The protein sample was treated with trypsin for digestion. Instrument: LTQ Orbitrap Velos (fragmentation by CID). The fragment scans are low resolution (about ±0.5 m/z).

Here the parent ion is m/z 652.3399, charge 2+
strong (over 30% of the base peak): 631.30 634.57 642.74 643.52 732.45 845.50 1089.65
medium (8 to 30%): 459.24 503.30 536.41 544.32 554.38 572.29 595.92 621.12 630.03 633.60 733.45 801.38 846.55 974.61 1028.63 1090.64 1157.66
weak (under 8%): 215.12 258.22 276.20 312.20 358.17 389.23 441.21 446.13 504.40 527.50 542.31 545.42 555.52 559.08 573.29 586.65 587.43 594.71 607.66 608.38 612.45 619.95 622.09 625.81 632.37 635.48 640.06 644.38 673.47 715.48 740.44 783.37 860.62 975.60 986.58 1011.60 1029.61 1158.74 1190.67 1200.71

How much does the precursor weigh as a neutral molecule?
The calculation (m/z − 1.00728) × 2 returns 1302.665 Da.

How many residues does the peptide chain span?
11 residues in total.

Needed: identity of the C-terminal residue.
Lysine (K)

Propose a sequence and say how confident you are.
LTDEITQNIEK, probability 99%

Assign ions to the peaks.
215.12 b2, 258.22 y2-H2O, 276.20 y2, 312.20 b3-H2O, 389.23 y3, 441.21 b4-H2O, 459.24 b4, 503.30 y4, 504.40 y4 13C, 536.41 y9-H2O^2+, 544.32 a5, 554.38 b5-H2O, 555.52 b5-H2O 13C, 572.29 b5, 573.29 b5 13C, 595.92 y10^2+, 631.30 y5, 632.37 y5 13C, 643.52 prec-H2O^2+, 673.47 b6, 715.48 y6-NH3, 732.45 y6, 733.45 y6 13C, 783.37 b7-H2O, 801.38 b7, 845.50 y7, 846.55 y7 13C, 974.61 y8, 975.60 y8 13C, 1011.60 b9-NH3, 1028.63 b9, 1029.61 b9 13C, 1089.65 y9, 1090.64 y9 13C, 1157.66 b10, 1158.74 b10 13C, 1190.67 y10

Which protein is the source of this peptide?
S1 RNA-binding domain-containing protein (CD630_01450, Q18CN4), residues 80 to 90.

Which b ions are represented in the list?
b2, b4, b5, b6, b7, b9 and b10.